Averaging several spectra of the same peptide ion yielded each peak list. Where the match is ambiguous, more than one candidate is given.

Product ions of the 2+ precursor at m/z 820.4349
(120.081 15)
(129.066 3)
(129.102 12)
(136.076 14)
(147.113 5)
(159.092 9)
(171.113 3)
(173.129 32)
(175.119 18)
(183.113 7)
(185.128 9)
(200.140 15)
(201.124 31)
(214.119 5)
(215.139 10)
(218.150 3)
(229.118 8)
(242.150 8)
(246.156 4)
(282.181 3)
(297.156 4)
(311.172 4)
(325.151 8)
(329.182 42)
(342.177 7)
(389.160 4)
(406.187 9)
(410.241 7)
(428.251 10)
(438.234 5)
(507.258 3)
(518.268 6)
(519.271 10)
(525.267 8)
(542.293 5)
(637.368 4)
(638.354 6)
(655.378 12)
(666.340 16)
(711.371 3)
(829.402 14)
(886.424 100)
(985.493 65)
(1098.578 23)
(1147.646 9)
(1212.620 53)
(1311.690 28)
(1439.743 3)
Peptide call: SLQVNLVGYFLC[Carbamidomethyl]AR [near certain]
Intensity explained: 83%; Bonds covered: 12 of 13; From protein: Sorbitol-6-phosphate 2-dehydrogenase (srlD, P05707); Position in protein: 108-121; Taxon: Escherichia coli; Order not shown by the fragments: S1-L2
Matched peaks: 120.081: immonium F; 136.076: immonium Y; 173.129: a2; 175.119: y1; 183.113: b2-H2O; 201.124: b2; 214.119: internal VN; 242.150: internal LQ; 246.156: y2; 311.172: b3-H2O; 329.182: b3; 342.177: internal QVN; 389.160: y3-NH3; 406.187: y3; 410.241: b4-H2O; 428.251: b4; 519.271: y4; 525.267: b5-NH3; 542.293: b5; 637.368: b6-H2O; 638.354: b6-NH3; 655.378: b6; 666.340: y5; 829.402: y6; 886.424: y7; 985.493: y8; 1098.578: y9; 1212.620: y10; 1311.690: y11; 1439.743: y12

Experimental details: The analysed material came from Escherichia coli. Ion dissociation was performed by HCD.